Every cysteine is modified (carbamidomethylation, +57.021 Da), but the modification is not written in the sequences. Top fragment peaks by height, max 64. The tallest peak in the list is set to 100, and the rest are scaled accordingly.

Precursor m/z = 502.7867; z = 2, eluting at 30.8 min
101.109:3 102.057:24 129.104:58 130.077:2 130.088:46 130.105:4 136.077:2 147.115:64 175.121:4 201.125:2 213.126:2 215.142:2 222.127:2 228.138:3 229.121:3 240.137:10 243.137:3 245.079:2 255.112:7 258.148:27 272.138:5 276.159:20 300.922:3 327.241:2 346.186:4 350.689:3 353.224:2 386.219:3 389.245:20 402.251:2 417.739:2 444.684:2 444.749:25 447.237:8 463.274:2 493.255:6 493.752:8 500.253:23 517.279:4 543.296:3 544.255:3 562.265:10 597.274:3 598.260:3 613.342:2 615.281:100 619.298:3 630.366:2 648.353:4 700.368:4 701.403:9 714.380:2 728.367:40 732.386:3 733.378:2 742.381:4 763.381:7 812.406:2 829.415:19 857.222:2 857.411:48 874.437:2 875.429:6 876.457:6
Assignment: unknown
Measured neutral mass: 1003.559 Da

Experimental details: Conditions of this sample: material: bacterial cells; medium: meat simulation medium; time: exponential growth phase. The proteins had been digested by trypsin. These are HCD spectra acquired on Q Exactive HF-X.